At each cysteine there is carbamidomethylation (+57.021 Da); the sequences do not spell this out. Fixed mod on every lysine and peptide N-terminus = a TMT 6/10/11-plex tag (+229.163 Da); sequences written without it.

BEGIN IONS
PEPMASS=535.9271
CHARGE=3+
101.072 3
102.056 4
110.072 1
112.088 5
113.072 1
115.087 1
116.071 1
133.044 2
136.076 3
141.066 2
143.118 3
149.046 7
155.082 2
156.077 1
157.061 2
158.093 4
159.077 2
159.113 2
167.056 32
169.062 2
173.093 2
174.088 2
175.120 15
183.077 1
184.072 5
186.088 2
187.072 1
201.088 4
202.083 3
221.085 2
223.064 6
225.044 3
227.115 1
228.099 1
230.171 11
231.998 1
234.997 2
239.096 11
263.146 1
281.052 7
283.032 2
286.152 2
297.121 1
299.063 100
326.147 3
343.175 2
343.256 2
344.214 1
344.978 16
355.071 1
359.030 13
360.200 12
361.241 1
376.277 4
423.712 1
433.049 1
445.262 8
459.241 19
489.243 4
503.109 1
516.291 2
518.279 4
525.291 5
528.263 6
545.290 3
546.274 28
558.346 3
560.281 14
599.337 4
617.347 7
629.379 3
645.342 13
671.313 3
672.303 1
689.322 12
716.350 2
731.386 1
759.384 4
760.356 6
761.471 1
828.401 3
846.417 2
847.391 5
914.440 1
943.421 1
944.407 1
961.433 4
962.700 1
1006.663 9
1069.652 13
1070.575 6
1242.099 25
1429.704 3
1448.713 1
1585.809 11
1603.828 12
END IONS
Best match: GGDSVNSAEAEGQR
Match confidence: 0.99
PTMs: only the fixed ones
Molecular formula: C60[13C]4H105N20[15N]O27
Calculated monoisotopic mass: 1604.7593 Da
Source protein: Chaperone protein ClpB (clpB1, Q0K9H5)
Position in protein: 144-157
Organism: Cupriavidus necator
Residues whose order the peaks leave open: G1-G2, G12-Q13
Peak annotations: 101.072 is imm. Q, 102.056 is imm. E, 112.088 is imm. R-NH3, 158.093 is y1-NH3, 175.120 is y1, 230.171 is tag ion, 286.152 is y2-NH3, 343.175 is y3-NH3, 344.214 is b2, 360.200 is y3, 459.241 is b3, 489.243 is y4, 518.279 is a4, 528.263 is b4-H2O, 546.274 is b4, 560.281 is y5, 617.347 is a5, 645.342 is b5, 671.313 is y6-H2O, 689.322 is y6, 731.386 is a6, 759.384 is b6, 760.356 is y7, 828.401 is b7-H2O, 846.417 is b7, 847.391 is y8, 943.421 is y9-H2O, 944.407 is y9-NH3, 961.433 is y9

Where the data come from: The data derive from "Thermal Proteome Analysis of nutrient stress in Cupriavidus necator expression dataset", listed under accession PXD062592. This sample is of Cupriavidus necator H16 origin. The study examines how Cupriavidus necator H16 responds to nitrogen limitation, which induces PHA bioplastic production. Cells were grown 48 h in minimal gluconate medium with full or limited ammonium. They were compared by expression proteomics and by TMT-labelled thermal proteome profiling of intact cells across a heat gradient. Cells lysed in urea or heated over a 30–100 °C gradient then lysed; tryptic digestion, TMT-10plex labelling for thermal profiling; nano-LC C18, 300 min gradient; Q Exactive positive mode, top-12 DDA HCD; MaxQuant search. Sample details: strain: H16; material: cells. The peptides result from digestion with trypsin. The spectra were recorded on Q Exactive. Where isotope peaks gave a fragment's charge, it was converted to its singly charged m/z.